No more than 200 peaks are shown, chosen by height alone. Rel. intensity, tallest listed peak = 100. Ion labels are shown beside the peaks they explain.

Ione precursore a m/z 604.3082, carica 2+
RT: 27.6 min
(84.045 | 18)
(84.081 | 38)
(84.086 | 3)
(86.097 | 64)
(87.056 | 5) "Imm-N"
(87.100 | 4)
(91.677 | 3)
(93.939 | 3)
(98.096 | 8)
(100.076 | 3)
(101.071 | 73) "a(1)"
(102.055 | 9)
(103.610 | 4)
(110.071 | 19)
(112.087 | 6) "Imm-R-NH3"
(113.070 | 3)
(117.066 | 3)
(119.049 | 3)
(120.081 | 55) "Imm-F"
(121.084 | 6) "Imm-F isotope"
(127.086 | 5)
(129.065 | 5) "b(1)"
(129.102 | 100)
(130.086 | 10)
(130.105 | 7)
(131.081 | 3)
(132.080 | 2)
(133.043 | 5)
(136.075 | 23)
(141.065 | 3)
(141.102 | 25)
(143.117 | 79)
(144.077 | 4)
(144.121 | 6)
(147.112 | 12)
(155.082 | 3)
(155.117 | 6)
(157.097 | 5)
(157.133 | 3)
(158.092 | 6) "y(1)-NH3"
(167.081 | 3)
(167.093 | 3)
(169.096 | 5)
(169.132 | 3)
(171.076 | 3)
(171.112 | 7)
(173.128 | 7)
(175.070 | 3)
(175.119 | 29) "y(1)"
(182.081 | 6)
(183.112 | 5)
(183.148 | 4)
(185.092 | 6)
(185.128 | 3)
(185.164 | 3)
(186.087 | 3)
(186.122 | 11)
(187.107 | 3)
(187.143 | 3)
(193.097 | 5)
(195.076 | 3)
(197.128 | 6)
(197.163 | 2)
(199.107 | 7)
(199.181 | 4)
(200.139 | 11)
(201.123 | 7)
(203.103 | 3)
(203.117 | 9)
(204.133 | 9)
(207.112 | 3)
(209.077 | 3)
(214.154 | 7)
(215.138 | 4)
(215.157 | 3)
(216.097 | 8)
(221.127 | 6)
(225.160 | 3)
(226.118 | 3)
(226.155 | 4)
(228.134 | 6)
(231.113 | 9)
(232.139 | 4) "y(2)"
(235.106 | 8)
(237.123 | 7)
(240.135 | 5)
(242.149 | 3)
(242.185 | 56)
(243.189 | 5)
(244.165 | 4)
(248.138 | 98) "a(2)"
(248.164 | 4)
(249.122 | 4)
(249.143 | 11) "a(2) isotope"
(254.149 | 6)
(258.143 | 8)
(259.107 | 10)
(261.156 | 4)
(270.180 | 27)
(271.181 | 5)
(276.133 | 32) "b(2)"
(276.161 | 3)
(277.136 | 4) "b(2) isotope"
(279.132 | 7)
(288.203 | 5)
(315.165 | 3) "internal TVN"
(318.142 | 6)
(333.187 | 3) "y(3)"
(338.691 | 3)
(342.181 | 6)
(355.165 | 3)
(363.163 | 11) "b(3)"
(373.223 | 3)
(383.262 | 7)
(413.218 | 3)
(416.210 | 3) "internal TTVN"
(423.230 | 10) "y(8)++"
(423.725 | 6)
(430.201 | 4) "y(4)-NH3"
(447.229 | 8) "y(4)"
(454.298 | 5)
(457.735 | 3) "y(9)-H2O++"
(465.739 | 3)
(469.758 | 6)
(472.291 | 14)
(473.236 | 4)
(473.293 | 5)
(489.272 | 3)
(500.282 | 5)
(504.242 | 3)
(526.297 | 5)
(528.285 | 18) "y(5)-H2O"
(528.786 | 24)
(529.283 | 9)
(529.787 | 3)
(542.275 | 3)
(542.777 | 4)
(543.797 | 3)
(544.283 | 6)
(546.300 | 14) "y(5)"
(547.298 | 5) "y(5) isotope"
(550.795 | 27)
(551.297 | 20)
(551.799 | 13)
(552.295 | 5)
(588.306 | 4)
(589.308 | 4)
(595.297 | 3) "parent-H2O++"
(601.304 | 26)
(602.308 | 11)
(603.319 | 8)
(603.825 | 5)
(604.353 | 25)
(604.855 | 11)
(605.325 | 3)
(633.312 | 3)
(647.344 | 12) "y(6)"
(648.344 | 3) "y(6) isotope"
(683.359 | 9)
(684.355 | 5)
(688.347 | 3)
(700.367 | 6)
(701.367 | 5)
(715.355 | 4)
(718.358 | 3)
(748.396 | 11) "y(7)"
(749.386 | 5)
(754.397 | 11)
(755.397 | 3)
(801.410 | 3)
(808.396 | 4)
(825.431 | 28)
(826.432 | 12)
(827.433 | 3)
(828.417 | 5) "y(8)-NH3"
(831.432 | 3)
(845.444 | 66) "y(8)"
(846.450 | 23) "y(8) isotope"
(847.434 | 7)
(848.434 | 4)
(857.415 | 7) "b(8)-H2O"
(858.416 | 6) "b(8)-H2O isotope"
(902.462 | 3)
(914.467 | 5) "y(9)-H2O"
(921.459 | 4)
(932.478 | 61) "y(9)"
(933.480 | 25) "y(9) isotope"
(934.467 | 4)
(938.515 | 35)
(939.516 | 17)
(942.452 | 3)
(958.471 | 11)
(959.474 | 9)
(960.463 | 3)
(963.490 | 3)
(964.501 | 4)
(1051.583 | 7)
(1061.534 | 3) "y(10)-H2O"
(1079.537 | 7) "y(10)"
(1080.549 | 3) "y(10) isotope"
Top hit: [Carbamidomethyl]-AFSPTTVNTGR (confidence 80%)

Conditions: Protease used: trypsin. The method of fragmentation was HCD.